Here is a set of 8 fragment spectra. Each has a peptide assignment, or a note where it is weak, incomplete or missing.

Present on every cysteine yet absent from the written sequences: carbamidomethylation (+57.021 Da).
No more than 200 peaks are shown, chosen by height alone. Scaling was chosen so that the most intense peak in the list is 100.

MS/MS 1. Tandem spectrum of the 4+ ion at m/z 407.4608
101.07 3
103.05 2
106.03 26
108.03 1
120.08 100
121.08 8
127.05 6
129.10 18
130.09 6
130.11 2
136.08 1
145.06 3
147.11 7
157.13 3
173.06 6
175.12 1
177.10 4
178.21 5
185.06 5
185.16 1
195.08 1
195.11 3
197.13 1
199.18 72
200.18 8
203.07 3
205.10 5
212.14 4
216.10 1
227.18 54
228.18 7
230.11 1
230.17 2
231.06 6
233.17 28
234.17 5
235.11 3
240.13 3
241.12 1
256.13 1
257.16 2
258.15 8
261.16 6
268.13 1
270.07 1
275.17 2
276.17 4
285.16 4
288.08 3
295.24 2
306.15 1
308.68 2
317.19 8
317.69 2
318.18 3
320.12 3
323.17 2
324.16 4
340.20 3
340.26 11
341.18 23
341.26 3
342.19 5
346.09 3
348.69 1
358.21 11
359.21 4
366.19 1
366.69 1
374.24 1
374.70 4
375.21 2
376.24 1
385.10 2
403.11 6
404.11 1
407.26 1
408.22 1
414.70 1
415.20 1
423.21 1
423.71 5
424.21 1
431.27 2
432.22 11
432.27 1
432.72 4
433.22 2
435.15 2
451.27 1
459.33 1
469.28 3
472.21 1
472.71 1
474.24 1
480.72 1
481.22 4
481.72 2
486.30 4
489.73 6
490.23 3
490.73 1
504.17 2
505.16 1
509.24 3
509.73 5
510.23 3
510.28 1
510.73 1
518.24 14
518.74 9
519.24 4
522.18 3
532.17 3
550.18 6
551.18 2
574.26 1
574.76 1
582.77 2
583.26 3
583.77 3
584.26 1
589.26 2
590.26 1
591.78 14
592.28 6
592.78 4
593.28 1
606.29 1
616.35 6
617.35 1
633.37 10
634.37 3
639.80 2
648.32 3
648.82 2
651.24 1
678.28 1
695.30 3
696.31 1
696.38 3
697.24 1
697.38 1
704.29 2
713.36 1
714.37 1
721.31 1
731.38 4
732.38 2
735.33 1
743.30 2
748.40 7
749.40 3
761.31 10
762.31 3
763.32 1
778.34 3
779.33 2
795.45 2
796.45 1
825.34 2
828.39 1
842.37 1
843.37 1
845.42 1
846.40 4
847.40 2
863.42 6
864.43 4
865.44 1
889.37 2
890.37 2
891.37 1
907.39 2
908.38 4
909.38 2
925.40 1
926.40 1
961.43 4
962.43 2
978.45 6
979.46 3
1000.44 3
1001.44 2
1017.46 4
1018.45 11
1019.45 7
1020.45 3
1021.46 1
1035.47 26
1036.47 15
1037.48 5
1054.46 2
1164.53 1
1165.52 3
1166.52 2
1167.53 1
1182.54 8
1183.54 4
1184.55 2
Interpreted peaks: -
First choice: no peptide assigned

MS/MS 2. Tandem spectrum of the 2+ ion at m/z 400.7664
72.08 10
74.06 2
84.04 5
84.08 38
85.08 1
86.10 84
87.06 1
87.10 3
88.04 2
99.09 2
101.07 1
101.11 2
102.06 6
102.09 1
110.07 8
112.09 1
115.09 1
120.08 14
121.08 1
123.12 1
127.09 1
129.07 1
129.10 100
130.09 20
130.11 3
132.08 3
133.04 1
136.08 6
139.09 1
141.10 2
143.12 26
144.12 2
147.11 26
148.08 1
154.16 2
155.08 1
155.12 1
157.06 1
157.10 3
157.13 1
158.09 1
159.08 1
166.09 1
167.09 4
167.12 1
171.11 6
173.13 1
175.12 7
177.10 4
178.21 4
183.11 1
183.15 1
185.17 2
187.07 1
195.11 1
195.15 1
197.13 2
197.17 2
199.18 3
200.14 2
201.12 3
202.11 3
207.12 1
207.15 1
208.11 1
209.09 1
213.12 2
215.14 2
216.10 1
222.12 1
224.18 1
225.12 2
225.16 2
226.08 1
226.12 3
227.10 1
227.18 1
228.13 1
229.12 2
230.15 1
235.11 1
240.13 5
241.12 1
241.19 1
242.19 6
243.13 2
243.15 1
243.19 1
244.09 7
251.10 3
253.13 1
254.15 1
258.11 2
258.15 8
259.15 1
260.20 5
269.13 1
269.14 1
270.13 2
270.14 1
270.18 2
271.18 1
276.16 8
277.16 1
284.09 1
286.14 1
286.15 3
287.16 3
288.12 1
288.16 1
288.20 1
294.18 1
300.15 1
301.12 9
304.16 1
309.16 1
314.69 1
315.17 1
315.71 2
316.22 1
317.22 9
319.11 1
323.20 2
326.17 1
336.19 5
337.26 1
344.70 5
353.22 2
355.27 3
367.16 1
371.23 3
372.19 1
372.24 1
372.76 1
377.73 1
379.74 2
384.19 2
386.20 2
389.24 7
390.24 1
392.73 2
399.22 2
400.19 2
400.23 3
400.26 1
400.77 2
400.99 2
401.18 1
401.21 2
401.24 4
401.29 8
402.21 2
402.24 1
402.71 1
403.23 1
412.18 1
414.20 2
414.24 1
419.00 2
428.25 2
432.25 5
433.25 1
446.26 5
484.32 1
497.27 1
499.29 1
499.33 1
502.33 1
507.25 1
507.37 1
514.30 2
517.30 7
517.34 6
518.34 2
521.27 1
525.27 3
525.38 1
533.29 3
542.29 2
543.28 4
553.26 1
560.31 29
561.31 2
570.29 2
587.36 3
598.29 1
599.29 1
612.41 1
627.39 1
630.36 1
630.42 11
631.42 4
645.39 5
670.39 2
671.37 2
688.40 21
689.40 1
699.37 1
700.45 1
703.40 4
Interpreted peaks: y1 at 147.11, y2 at 260.20, y3 at 317.22, y6 at 630.42, y6^2 at 315.71, b1 at 171.11, b2 at 258.15, b3 at 371.23, b4 at 484.32, y1-H2O at 129.10, y1-NH3 at 130.09, y2-H2O at 242.19, y6-H2O at 612.41, b2-H2O at 240.13, b2-NH3 at 241.12, b3-H2O at 353.22, a1 at 143.12, a2 at 230.15, precursor^2 at 400.77, imm. K-NH3 at 84.08, imm. L/I at 86.10, imm. K at 101.11, imm. K-NH3 iso1 at 85.08, imm. L/I iso1 at 87.10, y1-H2O iso1 at 130.11, a1 iso1 at 144.12, y2-H2O iso1 at 243.19, b2 iso1 at 259.15, y6^2 iso1 at 316.22, y6 iso1 at 631.42
First choice: (ac)-KSIIGLK
Match probability: 99%
Alternative assignments: -

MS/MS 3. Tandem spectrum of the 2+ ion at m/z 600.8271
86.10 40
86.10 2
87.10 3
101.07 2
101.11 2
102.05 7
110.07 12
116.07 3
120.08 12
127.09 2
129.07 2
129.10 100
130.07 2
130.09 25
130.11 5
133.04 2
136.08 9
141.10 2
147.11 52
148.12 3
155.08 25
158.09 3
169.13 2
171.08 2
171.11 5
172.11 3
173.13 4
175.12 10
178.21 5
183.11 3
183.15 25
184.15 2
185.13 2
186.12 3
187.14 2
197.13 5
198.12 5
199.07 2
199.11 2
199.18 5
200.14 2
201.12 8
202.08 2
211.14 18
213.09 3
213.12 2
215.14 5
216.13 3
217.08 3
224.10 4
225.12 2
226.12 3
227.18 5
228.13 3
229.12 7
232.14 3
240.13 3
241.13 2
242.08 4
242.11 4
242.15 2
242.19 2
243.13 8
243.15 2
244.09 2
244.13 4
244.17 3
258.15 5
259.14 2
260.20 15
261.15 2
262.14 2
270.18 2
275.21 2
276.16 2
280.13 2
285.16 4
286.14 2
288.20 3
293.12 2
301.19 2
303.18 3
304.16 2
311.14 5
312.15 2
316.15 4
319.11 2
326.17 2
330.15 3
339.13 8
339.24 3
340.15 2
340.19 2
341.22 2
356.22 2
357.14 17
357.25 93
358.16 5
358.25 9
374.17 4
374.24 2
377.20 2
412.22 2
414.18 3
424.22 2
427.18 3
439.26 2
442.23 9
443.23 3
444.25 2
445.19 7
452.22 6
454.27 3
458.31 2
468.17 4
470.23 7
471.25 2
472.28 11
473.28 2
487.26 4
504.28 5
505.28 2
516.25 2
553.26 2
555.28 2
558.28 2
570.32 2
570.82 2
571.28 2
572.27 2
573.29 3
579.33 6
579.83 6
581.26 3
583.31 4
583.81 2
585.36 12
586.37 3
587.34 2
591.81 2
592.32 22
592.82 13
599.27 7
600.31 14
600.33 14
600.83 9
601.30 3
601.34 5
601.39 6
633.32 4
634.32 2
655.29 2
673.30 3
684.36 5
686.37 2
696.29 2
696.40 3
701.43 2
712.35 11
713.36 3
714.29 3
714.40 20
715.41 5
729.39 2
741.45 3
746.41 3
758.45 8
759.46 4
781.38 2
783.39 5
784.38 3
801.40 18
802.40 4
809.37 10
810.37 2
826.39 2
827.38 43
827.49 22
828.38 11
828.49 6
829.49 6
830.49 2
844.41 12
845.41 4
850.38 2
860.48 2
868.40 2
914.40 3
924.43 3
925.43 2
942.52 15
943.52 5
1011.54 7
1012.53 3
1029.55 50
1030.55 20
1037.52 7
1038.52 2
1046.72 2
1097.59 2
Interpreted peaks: -
First choice: no reliable match

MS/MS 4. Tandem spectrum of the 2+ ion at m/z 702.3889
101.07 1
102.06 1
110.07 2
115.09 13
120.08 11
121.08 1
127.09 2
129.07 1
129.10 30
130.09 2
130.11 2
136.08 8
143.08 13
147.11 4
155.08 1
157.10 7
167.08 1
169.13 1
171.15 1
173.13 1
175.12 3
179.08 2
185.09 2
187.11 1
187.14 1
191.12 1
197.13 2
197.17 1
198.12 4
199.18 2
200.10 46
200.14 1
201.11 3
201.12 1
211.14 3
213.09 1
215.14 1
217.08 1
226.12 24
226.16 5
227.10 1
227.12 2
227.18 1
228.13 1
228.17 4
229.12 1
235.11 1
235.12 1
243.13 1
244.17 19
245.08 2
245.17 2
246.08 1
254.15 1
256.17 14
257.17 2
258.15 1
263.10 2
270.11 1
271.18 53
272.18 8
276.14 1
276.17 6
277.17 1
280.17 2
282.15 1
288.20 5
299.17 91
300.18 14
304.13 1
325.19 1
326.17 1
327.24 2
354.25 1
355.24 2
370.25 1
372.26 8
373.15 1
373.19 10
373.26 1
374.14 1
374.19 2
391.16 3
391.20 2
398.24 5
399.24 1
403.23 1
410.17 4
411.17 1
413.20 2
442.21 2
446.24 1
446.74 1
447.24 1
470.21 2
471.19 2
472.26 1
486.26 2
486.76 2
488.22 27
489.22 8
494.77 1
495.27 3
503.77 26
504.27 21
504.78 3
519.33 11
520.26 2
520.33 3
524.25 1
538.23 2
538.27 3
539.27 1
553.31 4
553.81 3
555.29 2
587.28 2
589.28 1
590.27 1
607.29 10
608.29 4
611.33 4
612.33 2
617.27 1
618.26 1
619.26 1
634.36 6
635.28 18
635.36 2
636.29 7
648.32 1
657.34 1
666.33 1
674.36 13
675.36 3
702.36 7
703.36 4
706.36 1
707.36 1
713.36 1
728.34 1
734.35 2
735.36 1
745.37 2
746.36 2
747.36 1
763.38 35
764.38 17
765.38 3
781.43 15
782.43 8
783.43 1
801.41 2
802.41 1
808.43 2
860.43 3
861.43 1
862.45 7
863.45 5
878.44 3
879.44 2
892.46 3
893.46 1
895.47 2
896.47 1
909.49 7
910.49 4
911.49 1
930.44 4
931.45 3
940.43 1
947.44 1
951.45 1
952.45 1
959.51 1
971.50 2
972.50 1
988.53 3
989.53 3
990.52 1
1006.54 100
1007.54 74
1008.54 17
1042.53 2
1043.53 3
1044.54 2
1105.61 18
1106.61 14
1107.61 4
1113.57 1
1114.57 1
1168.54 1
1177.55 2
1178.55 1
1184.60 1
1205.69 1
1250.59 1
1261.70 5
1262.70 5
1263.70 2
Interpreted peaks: y1 at 147.11, y2 at 244.17, y3 at 372.26, y4 at 519.33, y5 at 634.36, y6 at 781.43, y7 at 909.49, y8 at 1006.54, y8^2 at 503.77, y9 at 1105.61, y9^2 at 553.31, y11 at 1261.70, y1-H2O at 129.10, y1-NH3 at 130.09, y2-H2O at 226.16, y3-H2O at 354.25, y3-NH3 at 355.24, y7-NH3 at 892.46, y7-H2O^2 at 446.24, y7-NH3^2 at 446.74, y8-H2O at 988.53, y8-H2O^2 at 494.77, b3-H2O at 280.17, internal-GVV at 256.17, internal-VPQ at 325.19, internal-PQF at 373.19, internal-QFD at 391.16, internal-DFK at 391.20, internal-FDF at 410.17, internal-VPQF at 472.26, internal-PQFD at 488.22, internal-QFDF at 538.23, internal-FDFK at 538.27, internal-PQFDF at 635.28, internal-PQFDFK at 763.38, imm. Q at 101.07, imm. F at 120.08, imm. F iso1 at 121.08, y1-H2O iso1 at 130.11, y2 iso1 at 245.17, internal-GVV iso1 at 257.17, y3 iso1 at 373.26, internal-PQF iso1 at 374.19, internal-FDF iso1 at 411.17, y7-NH3^2 iso1 at 447.24, internal-PQFD iso1 at 489.22, y8-H2O^2 iso1 at 495.27, y8^2 iso1 at 504.27, y8^2 iso2 at 504.78, y4 iso1 at 520.33, internal-FDFK iso1 at 539.27, y9^2 iso1 at 553.81, y5 iso1 at 635.36, internal-PQFDF iso1 at 636.29, internal-PQFDFK iso1 at 764.38, internal-PQFDFK iso2 at 765.38, y6 iso1 at 782.43, y6 iso2 at 783.43, y7-NH3 iso1 at 893.46, y7 iso1 at 910.49, y7 iso2 at 911.49, y8-H2O iso1 at 989.53, y8-H2O iso2 at 990.52, y8 iso1 at 1007.54, y8 iso2 at 1008.54, y9 iso1 at 1106.61, y9 iso2 at 1107.61, y11 iso1 at 1262.70, y11 iso2 at 1263.70
First choice: (ac)-VGVVPQFDFKPK via the M+1 peak
Match probability: 90%
Alternative assignments: -

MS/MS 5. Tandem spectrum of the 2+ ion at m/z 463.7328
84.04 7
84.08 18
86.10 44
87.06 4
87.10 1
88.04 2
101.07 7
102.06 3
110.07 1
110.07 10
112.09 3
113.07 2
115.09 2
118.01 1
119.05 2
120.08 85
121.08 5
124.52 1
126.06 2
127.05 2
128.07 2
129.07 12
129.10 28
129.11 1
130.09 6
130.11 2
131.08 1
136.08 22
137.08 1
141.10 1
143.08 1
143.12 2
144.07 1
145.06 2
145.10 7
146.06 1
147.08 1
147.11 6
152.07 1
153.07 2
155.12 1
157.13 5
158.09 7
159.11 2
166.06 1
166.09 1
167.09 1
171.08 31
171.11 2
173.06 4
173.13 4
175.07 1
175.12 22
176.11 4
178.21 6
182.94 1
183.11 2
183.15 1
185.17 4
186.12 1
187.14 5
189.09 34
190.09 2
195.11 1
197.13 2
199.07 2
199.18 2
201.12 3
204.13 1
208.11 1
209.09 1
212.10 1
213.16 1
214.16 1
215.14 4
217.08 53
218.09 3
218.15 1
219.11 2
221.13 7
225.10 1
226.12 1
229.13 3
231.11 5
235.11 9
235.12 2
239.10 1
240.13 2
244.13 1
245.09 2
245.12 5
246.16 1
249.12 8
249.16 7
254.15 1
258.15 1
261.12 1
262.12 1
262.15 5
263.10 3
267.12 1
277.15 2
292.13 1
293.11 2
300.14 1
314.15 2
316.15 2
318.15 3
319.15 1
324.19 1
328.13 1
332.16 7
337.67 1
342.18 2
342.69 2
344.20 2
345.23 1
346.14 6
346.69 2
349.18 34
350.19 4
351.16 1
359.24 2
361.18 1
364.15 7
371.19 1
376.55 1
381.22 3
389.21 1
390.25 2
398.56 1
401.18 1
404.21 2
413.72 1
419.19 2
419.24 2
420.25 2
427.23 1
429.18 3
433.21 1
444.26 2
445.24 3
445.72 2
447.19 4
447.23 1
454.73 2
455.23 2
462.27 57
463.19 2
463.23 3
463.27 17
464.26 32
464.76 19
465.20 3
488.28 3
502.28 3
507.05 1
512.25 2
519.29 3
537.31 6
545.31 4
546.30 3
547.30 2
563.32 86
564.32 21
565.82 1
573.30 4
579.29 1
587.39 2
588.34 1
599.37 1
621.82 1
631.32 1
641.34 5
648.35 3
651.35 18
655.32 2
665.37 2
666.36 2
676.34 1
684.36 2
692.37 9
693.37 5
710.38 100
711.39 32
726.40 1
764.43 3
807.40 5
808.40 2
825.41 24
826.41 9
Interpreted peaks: -
First choice: no peptide assigned

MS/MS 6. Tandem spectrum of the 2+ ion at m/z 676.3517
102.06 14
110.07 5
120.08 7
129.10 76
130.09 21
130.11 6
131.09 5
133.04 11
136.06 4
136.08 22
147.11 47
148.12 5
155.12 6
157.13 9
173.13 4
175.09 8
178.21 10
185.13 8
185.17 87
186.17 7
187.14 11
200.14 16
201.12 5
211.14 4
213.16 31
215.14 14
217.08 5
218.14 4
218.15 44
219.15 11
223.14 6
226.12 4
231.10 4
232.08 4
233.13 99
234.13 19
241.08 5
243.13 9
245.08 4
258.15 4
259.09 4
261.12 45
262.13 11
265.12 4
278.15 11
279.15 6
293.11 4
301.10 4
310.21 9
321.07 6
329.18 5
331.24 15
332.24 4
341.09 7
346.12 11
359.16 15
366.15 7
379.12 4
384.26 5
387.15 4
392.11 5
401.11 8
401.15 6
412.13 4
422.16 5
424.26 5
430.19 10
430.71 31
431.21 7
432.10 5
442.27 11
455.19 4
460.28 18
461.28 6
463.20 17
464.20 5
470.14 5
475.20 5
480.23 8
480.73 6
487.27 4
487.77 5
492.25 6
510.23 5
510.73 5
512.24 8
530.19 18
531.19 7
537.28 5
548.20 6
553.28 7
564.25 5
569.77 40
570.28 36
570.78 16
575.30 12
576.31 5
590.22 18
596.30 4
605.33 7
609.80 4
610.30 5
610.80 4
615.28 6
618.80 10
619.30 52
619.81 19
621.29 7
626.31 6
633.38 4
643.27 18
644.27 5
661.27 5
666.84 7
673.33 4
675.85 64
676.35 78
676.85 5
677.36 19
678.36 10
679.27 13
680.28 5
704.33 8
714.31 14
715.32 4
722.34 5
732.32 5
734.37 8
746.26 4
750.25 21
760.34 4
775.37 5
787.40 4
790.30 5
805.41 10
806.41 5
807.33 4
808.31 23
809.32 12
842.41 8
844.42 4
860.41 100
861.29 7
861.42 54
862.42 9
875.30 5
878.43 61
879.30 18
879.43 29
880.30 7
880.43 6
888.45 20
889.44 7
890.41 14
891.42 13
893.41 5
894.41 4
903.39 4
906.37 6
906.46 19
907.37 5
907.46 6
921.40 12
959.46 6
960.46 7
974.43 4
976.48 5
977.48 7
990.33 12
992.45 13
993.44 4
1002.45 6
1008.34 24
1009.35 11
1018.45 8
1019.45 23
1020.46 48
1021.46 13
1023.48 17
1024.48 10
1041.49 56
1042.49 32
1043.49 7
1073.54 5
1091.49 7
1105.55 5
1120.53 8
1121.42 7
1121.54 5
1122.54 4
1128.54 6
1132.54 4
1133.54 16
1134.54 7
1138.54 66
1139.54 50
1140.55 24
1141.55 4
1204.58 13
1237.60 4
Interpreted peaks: y1 at 147.11, y2 at 218.15, y3 at 331.24, y4 at 460.28, y5 at 575.30, y7 at 878.43, y8 at 1041.49, y9 at 1138.54, y9^2 at 569.77, y10^2 at 626.31, b2 at 213.16, b3 at 310.21, b8 at 1020.46, b9 at 1133.54, b10 at 1204.58, y1-H2O at 129.10, y1-NH3 at 130.09, y2-H2O at 200.14, y2-NH3 at 201.12, y4-H2O at 442.27, y7-H2O at 860.41, y7-H2O^2 at 430.71, y8-H2O at 1023.48, y8-H2O^2 at 512.24, y9-H2O at 1120.53, b8-H2O at 1002.45, a2 at 185.17, a9 at 1105.55, precursor-H2O^2 at 666.84, precursor^2 at 675.85, internal-IA-CO at 157.13, internal-IA at 185.13, internal-IP at 211.14, internal-EI-CO at 215.14, internal-TD at 217.08, internal-PY-CO at 233.13, internal-EI at 243.13, internal-DE at 245.08, internal-PY at 261.12, internal-TDE at 346.12, internal-YW(ox) at 366.15, internal-PYW(ox) at 463.20, internal-W(ox)TDE at 548.20, internal-PYW(ox)T at 564.25, internal-PYW(ox)TD at 679.27, internal-PYW(ox)TDE at 808.31, imm. E at 102.06, imm. Y at 136.08, y1-H2O iso1 at 130.11, y1-NH3 iso1 at 131.09, y1 iso1 at 148.12, a2 iso1 at 186.17, y2 iso1 at 219.15, internal-PY-CO iso1 at 234.13, internal-PY iso1 at 262.13, y3 iso1 at 332.24, y7-H2O^2 iso1 at 431.21, y4 iso1 at 461.28, internal-PYW(ox) iso1 at 464.20, y9^2 iso1 at 570.28, y9^2 iso2 at 570.78, y5 iso1 at 576.31, precursor^2 iso1 at 676.35, precursor^2 iso2 at 676.85, internal-PYW(ox)TD iso1 at 680.28, internal-PYW(ox)TDE iso1 at 809.32, y7-H2O iso1 at 861.42, y7-H2O iso2 at 862.42, y7 iso1 at 879.43, y7 iso2 at 880.43, b8 iso1 at 1021.46, y8-H2O iso1 at 1024.48, y8 iso1 at 1042.49, y8 iso2 at 1043.49, y9-H2O iso1 at 1121.54, y9-H2O iso2 at 1122.54, b9 iso1 at 1134.54, y9 iso1 at 1139.54, y9 iso2 at 1140.55, y9 iso3 at 1141.55
First choice: VIPYW(ox)TDEIAK via the M+1 peak
Match probability: 99%
Alternative assignments: -

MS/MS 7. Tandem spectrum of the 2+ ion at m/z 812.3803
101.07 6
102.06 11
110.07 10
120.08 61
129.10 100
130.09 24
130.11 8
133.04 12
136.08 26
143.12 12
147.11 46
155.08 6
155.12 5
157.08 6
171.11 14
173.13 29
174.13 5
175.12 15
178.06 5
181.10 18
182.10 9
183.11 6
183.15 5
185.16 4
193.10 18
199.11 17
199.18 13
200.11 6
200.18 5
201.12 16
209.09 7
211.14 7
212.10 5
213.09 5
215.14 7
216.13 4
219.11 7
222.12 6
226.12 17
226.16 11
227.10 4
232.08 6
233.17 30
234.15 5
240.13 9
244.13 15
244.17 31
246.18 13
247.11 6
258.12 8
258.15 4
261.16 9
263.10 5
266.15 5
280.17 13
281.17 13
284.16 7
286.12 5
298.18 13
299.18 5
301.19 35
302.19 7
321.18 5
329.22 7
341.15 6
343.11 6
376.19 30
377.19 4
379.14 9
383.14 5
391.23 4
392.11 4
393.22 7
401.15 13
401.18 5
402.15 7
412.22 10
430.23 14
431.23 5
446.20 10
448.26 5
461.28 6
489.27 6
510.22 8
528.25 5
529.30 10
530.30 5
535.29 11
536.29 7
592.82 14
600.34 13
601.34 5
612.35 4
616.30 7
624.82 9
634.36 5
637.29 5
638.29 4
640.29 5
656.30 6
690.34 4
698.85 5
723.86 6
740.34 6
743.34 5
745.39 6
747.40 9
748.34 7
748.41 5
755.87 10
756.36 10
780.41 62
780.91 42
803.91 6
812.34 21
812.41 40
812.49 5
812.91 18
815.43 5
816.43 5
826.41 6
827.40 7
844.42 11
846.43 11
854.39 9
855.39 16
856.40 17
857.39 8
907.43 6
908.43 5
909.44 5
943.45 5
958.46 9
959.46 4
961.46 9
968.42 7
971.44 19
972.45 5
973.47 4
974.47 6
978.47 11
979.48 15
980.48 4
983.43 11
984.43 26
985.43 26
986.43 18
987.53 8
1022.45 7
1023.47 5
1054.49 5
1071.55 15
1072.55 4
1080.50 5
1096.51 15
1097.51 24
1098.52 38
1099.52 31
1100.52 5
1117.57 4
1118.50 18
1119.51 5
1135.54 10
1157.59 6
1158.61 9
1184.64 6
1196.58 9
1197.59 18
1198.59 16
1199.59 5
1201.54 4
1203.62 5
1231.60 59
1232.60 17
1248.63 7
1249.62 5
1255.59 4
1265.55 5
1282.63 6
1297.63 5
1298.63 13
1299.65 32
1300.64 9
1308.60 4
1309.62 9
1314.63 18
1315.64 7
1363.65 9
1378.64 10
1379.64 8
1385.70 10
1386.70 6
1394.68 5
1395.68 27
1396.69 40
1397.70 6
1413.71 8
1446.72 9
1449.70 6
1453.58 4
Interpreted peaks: y1 at 147.11, y2 at 244.17, y12^2 at 748.34, b2 at 244.13, b9 at 1118.50, y1-H2O at 129.10, y1-NH3 at 130.09, y2-H2O at 226.16, b2-H2O at 226.12, b2-NH3 at 227.10, b11-H3PO4 at 1282.63, b12-H3PO4^2 at 690.34, a2 at 216.13, a3 at 329.22, imm. H at 110.07, imm. F at 120.08, y1-H2O iso1 at 130.11, b9 iso1 at 1119.51
First choice: KN(deam)LT(ph)GAW(ox)IHFDPK
Match probability: 95%
Alternative assignments: -

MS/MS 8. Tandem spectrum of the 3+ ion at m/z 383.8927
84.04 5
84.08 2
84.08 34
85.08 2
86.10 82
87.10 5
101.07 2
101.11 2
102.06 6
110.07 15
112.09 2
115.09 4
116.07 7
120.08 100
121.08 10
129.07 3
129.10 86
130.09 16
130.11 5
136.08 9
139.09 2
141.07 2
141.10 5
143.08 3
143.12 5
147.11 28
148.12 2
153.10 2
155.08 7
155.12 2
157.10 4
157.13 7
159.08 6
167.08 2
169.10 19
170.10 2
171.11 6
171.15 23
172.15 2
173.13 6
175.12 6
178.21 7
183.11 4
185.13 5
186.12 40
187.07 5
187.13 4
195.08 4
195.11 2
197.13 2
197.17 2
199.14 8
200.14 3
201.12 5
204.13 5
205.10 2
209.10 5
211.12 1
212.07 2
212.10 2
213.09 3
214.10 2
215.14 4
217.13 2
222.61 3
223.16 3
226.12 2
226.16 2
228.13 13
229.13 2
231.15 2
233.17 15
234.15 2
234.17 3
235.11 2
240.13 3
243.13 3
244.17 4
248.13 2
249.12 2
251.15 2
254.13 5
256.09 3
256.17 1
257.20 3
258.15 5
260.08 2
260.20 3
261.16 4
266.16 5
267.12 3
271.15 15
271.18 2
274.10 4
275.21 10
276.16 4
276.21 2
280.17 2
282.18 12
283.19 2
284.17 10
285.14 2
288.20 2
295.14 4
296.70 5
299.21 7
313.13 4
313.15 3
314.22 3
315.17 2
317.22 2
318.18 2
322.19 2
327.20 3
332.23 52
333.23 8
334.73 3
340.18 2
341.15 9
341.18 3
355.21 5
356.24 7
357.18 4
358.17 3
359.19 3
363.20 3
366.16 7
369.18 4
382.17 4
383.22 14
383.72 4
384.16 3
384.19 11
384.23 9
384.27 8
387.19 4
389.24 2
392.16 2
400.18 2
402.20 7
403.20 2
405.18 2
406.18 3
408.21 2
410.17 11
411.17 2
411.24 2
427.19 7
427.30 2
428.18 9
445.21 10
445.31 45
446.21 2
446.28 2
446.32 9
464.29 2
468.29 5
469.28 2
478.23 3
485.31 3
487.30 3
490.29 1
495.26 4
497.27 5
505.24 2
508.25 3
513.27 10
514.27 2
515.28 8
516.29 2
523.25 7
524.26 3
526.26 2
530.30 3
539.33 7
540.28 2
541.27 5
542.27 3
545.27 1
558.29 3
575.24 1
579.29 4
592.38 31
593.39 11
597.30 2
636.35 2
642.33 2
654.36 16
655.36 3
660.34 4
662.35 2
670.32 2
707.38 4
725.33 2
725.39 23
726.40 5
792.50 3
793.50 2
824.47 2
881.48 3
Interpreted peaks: -
First choice: no confident match

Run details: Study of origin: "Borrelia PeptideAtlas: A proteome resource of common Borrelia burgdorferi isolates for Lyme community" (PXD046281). Biological source: Borreliella burgdorferi.